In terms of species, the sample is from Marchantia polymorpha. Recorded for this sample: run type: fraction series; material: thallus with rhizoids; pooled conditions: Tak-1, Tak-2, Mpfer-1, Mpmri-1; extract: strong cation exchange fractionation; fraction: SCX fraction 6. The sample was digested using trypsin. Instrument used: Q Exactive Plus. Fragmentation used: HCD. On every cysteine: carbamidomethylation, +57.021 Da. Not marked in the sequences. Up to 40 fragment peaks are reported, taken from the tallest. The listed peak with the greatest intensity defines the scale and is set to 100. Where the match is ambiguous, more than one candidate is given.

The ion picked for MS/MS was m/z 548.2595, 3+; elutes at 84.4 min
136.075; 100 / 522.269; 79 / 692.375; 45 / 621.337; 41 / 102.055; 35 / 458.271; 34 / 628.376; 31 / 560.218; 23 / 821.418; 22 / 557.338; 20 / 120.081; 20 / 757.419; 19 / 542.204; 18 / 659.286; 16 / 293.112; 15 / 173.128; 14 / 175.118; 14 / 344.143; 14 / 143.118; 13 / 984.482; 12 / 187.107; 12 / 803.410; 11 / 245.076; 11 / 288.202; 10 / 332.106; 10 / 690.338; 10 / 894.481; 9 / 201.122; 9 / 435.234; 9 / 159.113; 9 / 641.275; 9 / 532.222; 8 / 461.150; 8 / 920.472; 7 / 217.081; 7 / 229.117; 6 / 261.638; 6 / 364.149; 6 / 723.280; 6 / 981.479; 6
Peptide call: VSEDEVYEAVSM(+15.99)LR
Posterior probability: 0.99
Precursor error: +0.6 ppm
Matched intensity: 89%
Fragment annotation:
* 136.075 = immonium Y
* 522.269 = y(4)
* 692.375 = y(6)
* 621.337 = y(5)
* 102.055 = immonium E
* 458.271 = y(4)-64
* 628.376 = y(6)-64
* 560.218 = b(5)
* 821.418 = y(7)
* 557.338 = y(5)-64
* 757.419 = y(7)-64
* 542.204 = b(5)-18
* 659.286 = b(6)
* 293.112 = internal YE
* 175.118 = y(1)
* 344.143 = internal DEV
* 984.482 = y(8)
* 187.107 = b(2)
* 803.410 = y(7)-18
* 245.076 = internal ED
* 288.202 = y(2)
* 332.106 = internal SED
* 201.122 = internal EV-28
* 435.234 = y(3)
* 159.113 = a(2)
* 641.275 = b(6)-18
* 532.222 = a(5)
* 461.150 = internal SEDE
* 217.081 = internal SE
* 229.117 = internal EV
* 261.638 = y(4)^2
* 364.149 = internal YEA